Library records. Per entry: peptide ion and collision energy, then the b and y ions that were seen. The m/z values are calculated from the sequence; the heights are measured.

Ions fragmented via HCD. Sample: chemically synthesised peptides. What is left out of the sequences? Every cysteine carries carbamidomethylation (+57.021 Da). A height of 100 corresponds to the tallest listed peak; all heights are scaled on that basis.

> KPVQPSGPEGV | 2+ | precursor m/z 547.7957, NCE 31
118.086	21	y1
175.108	86	y2
226.155	12	b2
325.223	23	b3
347.698	6	b7^2
396.224	13	b8^2
401.203	19	y4
453.282	39	b4
458.225	14	y5
460.745	20	b9^2
489.256	24	b10^2
637.367	22	b6
642.309	58	y7
694.388	87	b7
770.368	11	y8
920.484	100	b9
977.505	37	b10

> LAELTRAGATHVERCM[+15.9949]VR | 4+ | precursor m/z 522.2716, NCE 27
185.128	13	b2
314.171	2	b3
553.944	7	y14^3
591.638	16	y15^3
634.653	100	y16^3
658.332	80	y17^3

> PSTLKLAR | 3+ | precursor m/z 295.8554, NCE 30
175.119	47	y1
180.124	2	y3^2
185.092	11	b2
244.171	7	y4^2
246.156	60	y2
286.140	21	b3
300.713	8	y5^2
351.237	6	y6^2
359.240	100	y3
394.753	9	y7^2
399.224	2	b4
487.335	58	y4
600.419	29	y5
701.467	2	y6

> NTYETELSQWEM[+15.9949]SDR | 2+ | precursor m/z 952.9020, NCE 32
175.119	67	y1
216.098	92	b2
377.178	26	y3
379.161	40	b3
508.204	46	b4
524.213	29	y4
653.256	32	y5
839.335	69	y6
967.394	39	y7
1054.426	100	y8
1167.510	66	y9
1296.552	25	y10
1397.600	45	y11
1526.643	22	y12

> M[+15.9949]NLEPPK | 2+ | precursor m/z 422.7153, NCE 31
147.113	7	y1
244.166	28	y2
262.086	17	b2
341.218	100	y3
375.170	12	b3
470.261	9	y4
504.212	4	b4
583.345	6	y5
697.388	6	y6